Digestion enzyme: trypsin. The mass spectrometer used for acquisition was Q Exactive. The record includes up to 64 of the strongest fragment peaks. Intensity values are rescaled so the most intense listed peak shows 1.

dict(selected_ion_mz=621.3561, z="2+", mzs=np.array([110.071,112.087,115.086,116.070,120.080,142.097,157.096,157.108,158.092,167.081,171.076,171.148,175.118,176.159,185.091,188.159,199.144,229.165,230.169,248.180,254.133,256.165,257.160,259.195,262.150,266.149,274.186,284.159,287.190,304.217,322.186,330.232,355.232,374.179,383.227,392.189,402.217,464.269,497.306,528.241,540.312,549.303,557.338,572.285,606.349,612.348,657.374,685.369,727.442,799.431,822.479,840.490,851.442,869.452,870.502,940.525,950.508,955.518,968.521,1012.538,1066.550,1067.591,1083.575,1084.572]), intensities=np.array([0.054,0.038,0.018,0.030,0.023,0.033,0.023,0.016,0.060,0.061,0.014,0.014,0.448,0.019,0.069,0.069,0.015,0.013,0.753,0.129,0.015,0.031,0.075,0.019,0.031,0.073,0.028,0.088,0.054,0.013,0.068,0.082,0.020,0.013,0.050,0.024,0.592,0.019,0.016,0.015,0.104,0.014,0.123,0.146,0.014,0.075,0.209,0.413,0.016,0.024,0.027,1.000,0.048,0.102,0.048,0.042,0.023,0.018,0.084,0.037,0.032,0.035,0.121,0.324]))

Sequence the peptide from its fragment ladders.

Precursor neutral mass is 1240.698 Da (m/z 621.3561, charge state 2+).

The y series is read from the C-terminus and starts from water plus a proton (19.018):
y1 175.118: +156.100 = R
y2 274.186: +99.068 = V
y 557.338: +283.152 = possibly P + W (order not shown)
y 727.442: +170.104 = possibly A + V, or G + L/I (order not shown)
y 840.490: +113.048 = P(+15.99)
y 955.518: +115.028 = D
Difference between MH+ and the last y ion: 286.19 = G with the terminal +229.16

b series read N-terminus first; origin at a proton (1.007):
b1 287.190: +286.183 = G with the terminal +229.16
b2 402.217: +115.027 = D
b 572.285: +170.068 = unidentified residues
b 685.369: +113.084 = L/I
b 869.452: +184.083 = possibly P + S (order not shown)
b 968.521: +99.069 = V
b 1067.591: +99.070 = V
From the last b ion to the whole peptide (MH+ - H2O): 156.10 = R

Across the two ladders, b 572.285 to the complement of y 727.442: 57.01 = G

Combined: (tmt)-GDP(ox)GL{184.083}VVR. These steps give only the mass of each gap. Each L may be isoleucine.

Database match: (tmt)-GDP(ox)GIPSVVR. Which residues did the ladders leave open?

Gap 184.083 -> PS (184.085)
Peptide mass: 1240.698 Da (calculated).

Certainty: very likely
Identified fragments:
112.087	imm(R-NH3)
157.096	internal PS-CO
157.108	y1-H2O
158.092	y1-NH3
167.081	internal PS-H2O
171.076	internal P(ox)G
171.148	internal VV-CO
175.118	y1
185.091	internal PS
199.144	internal VV
230.169	whole tag
257.160	y2-NH3
259.195	a1
274.186	y2
284.159	internal P(ox)GI
287.190	b1
383.227	internal PSVV
402.217	b2
540.312	y5-NH3
557.338	y5
572.285	b4
612.348	p-H2O(2+)
657.374	a5
685.369	b5
727.442	y7
822.479	y8-H2O
840.490	y8
851.442	b7-H2O
869.452	b7
940.525	a8
950.508	b8-H2O
955.518	y9
968.521	b8
1067.591	b9